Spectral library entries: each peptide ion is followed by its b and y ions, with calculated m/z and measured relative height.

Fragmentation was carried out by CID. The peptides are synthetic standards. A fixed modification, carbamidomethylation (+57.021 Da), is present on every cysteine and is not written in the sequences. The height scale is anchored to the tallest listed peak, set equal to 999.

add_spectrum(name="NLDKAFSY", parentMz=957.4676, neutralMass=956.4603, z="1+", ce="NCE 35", mz_array=[343.161, 416.182, 471.256, 542.293, 615.314, 689.362, 730.341, 776.394, 843.425], intensity_array=[90, 60, 170, 589, 250, 999, 260, 629, 50], assignment=["b(3)", "y(3)", "b(4)", "b(5)", "y(5)", "b(6)", "y(6)", "b(7)", "y(7)"])

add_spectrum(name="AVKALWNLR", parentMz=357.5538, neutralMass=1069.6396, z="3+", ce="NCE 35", mz_array=[144.605, 171.113, 175.119, 201.627, 242.168, 288.203, 294.666, 299.208, 335.208, 370.245, 392.229, 402.246, 450.774, 483.329, 500.309, 588.325, 669.408], intensity_array=[10, 120, 30, 20, 10, 140, 100, 30, 150, 10, 40, 300, 999, 90, 200, 40, 20], assignment=["y(2)(2+)", "b(2)", "y(1)", "y(3)(2+)", "b(5)(2+)", "y(2)", "y(4)(2+)", "b(3)", "b(6)(2+)", "b(4)", "b(7)(2+)", "y(3)", "y(7)(2+)", "b(5)", "y(8)(2+)", "y(4)", "b(6)"])

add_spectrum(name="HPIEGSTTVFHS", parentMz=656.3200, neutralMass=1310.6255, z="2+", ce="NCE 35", mz_array=[235.119, 243.109, 348.203, 390.177, 412.201, 461.735, 477.246, 482.722, 489.246, 534.267, 535.269, 539.264, 587.791, 590.293, 603.799, 621.299, 691.341, 722.347, 778.373, 823.394, 835.394, 922.463, 964.437, 1069.531, 1077.521, 1174.574], intensity_array=[204, 102, 20, 102, 20, 41, 20, 20, 41, 143, 122, 61, 999, 184, 347, 102, 41, 41, 61, 82, 143, 143, 184, 306, 428, 102], assignment=["b(2)", "y(2)", "b(3)", "y(3)", "b(8)(2+)", "b(9)(2+)", "b(4)", "y(9)(2+)", "y(4)", "b(5)", "b(10)(2+)", "y(10)(2+)", "y(11)(2+)", "y(5)", "b(11)(2+)", "b(6)", "y(6)", "b(7)", "y(7)", "b(8)", "y(8)", "b(9)", "y(9)", "b(10)", "y(10)", "y(11)"])

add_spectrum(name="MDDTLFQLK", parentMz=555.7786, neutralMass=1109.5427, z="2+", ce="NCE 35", mz_array=[247.075, 260.197, 362.102, 388.255, 463.149, 490.258, 535.324, 576.233, 648.408, 723.302, 749.456, 851.360, 864.483, 964.444, 979.509], intensity_array=[260, 110, 210, 190, 200, 10, 999, 270, 440, 130, 300, 100, 869, 130, 519], assignment=["b(2)", "y(2)", "b(3)", "y(3)", "b(4)", "y(8)(2+)", "y(4)", "b(5)", "y(5)", "b(6)", "y(6)", "b(7)", "y(7)", "b(8)", "y(8)"])

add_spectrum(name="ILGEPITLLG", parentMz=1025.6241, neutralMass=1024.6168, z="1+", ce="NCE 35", mz_array=[413.239, 510.292, 613.392, 623.376, 724.424, 742.435, 799.456, 837.508, 912.540, 950.592], intensity_array=[20, 70, 240, 100, 260, 60, 60, 909, 80, 999], assignment=["b(4)", "b(5)", "y(6)", "b(6)", "b(7)", "y(7)", "y(8)", "b(8)", "y(9)", "b(9)"])

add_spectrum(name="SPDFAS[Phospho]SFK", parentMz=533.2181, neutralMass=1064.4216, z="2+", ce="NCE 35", mz_array=[185.092, 274.609, 294.181, 300.119, 310.128, 381.213, 383.662, 441.176, 447.187, 489.702, 518.225, 548.212, 619.249, 685.223, 766.317, 772.255, 881.344, 919.323, 978.397], intensity_array=[340, 30, 80, 440, 10, 160, 90, 889, 410, 999, 400, 230, 440, 70, 350, 10, 659, 70, 30], assignment=["b(2)", "y(4)(2+)", "y(2)", "b(3)", "y(5)(2+)", "y(3)", "y(6)(2+)", "y(7)(2+)", "b(4)", "y(8)(2+)", "b(5)", "y(4)", "y(5)", "b(6)", "y(6)", "b(7)", "y(7)", "b(8)", "y(8)"])

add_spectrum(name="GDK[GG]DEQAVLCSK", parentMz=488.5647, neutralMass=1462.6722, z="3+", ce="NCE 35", mz_array=[173.056, 234.145, 254.133, 303.668, 330.135, 339.186, 394.175, 403.215, 415.194, 429.683, 467.737, 479.217, 507.260, 525.250, 530.221, 535.759, 606.328, 615.775, 646.319, 659.263, 677.365, 787.322, 805.424, 858.359, 957.427], intensity_array=[20, 20, 30, 180, 40, 140, 729, 110, 120, 450, 40, 549, 999, 30, 60, 180, 619, 60, 110, 100, 410, 80, 10, 150, 20], assignment=["b(2)", "y(2)", "y(4)(2+)", "y(5)(2+)", "b(5)(2+)", "y(6)(2+)", "y(3)", "y(7)(2+)", "b(3)", "b(7)(2+)", "y(8)(2+)", "b(8)(2+)", "y(4)", "y(9)(2+)", "b(4)", "b(9)(2+)", "y(5)", "b(10)(2+)", "y(10)(2+)", "b(5)", "y(6)", "b(6)", "y(7)", "b(7)", "b(8)"])

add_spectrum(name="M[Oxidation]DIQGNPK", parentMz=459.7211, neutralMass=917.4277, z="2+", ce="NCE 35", mz_array=[147.113, 244.166, 263.070, 272.148, 328.690, 358.208, 376.154, 415.230, 504.212, 543.289, 561.234, 656.373, 675.277, 771.400, 772.329], intensity_array=[34, 404, 415, 56, 101, 123, 696, 842, 247, 999, 67, 494, 258, 146, 90], assignment=["y(1)", "y(2)", "b(2)", "y(5)(2+)", "y(6)(2+)", "y(3)", "b(3)", "y(4)", "b(4)", "y(5)", "b(5)", "y(6)", "b(6)", "y(7)", "b(7)"])

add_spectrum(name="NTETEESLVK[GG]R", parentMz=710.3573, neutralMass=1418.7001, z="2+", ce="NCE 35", mz_array=[216.098, 345.140, 358.724, 417.257, 446.188, 487.767, 516.325, 538.291, 575.231, 602.812, 623.302, 629.409, 653.336, 716.441, 791.305, 845.484, 904.389, 974.527, 1003.458, 1075.574, 1204.617, 1245.596], intensity_array=[130, 80, 20, 999, 130, 20, 979, 80, 110, 410, 10, 519, 909, 609, 100, 769, 100, 609, 170, 859, 270, 150], assignment=["b(2)", "b(3)", "y(5)(2+)", "y(2)", "b(4)", "y(7)(2+)", "y(3)", "y(8)(2+)", "b(5)", "y(9)(2+)", "b(10)(2+)", "y(4)", "y(10)(2+)", "y(5)", "b(7)", "y(6)", "b(8)", "y(7)", "b(9)", "y(8)", "y(9)", "b(10)"])

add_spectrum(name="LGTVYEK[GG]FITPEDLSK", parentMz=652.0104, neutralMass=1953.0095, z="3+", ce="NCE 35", mz_array=[234.145, 272.160, 344.679, 347.229, 371.229, 395.203, 451.745, 453.240, 462.256, 525.279, 526.774, 534.292, 583.316, 591.298, 633.840, 663.335, 682.366, 688.351, 710.870, 789.399, 792.401, 804.401, 841.935, 860.943, 892.459, 902.483, 904.459, 905.473, 920.970, 1049.551, 1052.541, 1165.625, 1266.673], intensity_array=[10, 30, 260, 20, 50, 290, 50, 10, 20, 60, 40, 60, 150, 30, 190, 120, 30, 919, 70, 999, 230, 10, 110, 20, 140, 160, 20, 50, 110, 30, 90, 50, 30], assignment=["y(2)", "b(3)", "y(6)(2+)", "y(3)", "b(4)", "y(7)(2+)", "y(8)(2+)", "b(7)(2+)", "y(4)", "y(9)(2+)", "b(8)(2+)", "b(5)", "b(9)(2+)", "y(5)", "b(10)(2+)", "b(6)", "b(11)(2+)", "y(6)", "y(11)(2+)", "y(7)", "y(12)(2+)", "b(13)(2+)", "y(13)(2+)", "b(14)(2+)", "y(14)(2+)", "y(8)", "b(15)(2+)", "b(7)", "y(15)(2+)", "y(9)", "b(8)", "b(9)", "b(10)"])

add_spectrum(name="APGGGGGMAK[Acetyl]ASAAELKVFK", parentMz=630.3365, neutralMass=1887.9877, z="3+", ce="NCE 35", mz_array=[294.181, 340.162, 393.250, 413.697, 417.758, 449.216, 453.276, 492.732, 496.792, 521.345, 528.251, 532.311, 563.769, 585.245, 617.364, 652.882, 656.282, 718.403, 746.913, 763.471, 775.424, 798.414, 803.935, 826.388, 832.445, 834.508, 860.956, 871.948, 897.425, 905.545, 909.483, 992.578, 1063.615], intensity_array=[32, 16, 32, 111, 32, 48, 32, 32, 48, 32, 16, 32, 79, 32, 48, 48, 16, 32, 48, 48, 79, 63, 79, 48, 222, 95, 999, 32, 32, 48, 63, 63, 48], assignment=["y(2)", "b(5)", "y(3)", "b(10)(2+)", "y(7)(2+)", "b(11)(2+)", "y(8)(2+)", "b(12)(2+)", "y(9)(2+)", "y(4)", "b(13)(2+)", "y(10)(2+)", "b(14)(2+)", "b(8)", "y(11)(2+)", "y(12)(2+)", "b(9)", "y(13)(2+)", "y(14)(2+)", "y(6)", "y(15)(2+)", "b(18)(2+)", "y(16)(2+)", "b(10)", "y(17)(2+)", "y(7)", "y(18)(2+)", "b(19)(2+)", "b(11)", "y(8)", "y(19)(2+)", "y(9)", "y(10)"])

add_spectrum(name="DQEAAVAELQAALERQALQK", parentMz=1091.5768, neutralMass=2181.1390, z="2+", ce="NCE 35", mz_array=[373.135, 388.255, 444.173, 459.293, 515.210, 587.351, 614.278, 685.315, 743.452, 749.423, 784.941, 798.405, 814.358, 834.476, 862.434, 869.994, 872.495, 897.953, 905.513, 927.442, 954.495, 970.034, 985.579, 1018.524, 1034.063, 1055.500, 1056.616, 1126.537, 1127.653, 1197.575, 1255.712, 1310.659, 1368.796, 1439.701, 1497.838, 1568.875, 1595.802, 1667.944, 1723.861, 1738.981, 1794.898, 1810.018, 1907.982], intensity_array=[20, 40, 40, 50, 70, 40, 70, 70, 300, 30, 120, 30, 100, 100, 20, 160, 190, 60, 270, 110, 40, 100, 240, 30, 999, 60, 320, 80, 370, 80, 310, 50, 320, 40, 260, 400, 90, 110, 60, 50, 130, 10, 220], assignment=["b(3)", "y(3)", "b(4)", "y(4)", "b(5)", "y(5)", "b(6)", "b(7)", "y(6)", "y(13)(2+)", "y(14)(2+)", "b(15)(2+)", "b(8)", "y(15)(2+)", "b(16)(2+)", "y(16)(2+)", "y(7)", "b(17)(2+)", "y(17)(2+)", "b(9)", "b(18)(2+)", "y(18)(2+)", "y(8)", "b(19)(2+)", "y(19)(2+)", "b(10)", "y(9)", "b(11)", "y(10)", "b(12)", "y(11)", "b(13)", "y(12)", "b(14)", "y(13)", "y(14)", "b(15)", "y(15)", "b(16)", "y(16)", "b(17)", "y(17)", "b(18)"])

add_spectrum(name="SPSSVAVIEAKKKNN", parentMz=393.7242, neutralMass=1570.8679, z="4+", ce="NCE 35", mz_array=[185.092, 315.522, 316.198, 348.545, 351.716, 359.156, 372.224, 375.199, 405.247, 416.238, 442.598, 458.225, 463.268, 472.780, 480.612, 495.619, 522.314, 529.262, 557.833, 607.367, 628.330], intensity_array=[40, 120, 10, 290, 40, 80, 579, 30, 20, 110, 20, 220, 160, 999, 30, 180, 629, 220, 450, 20, 50], assignment=["b(2)", "y(8)(3+)", "y(5)(2+)", "y(9)(3+)", "y(6)(2+)", "b(4)", "y(10)(3+)", "y(3)", "y(11)(3+)", "y(7)(2+)", "b(13)(3+)", "b(5)", "y(13)(3+)", "y(8)(2+)", "b(14)(3+)", "y(14)(3+)", "y(9)(2+)", "b(6)", "y(10)(2+)", "y(11)(2+)", "b(7)"])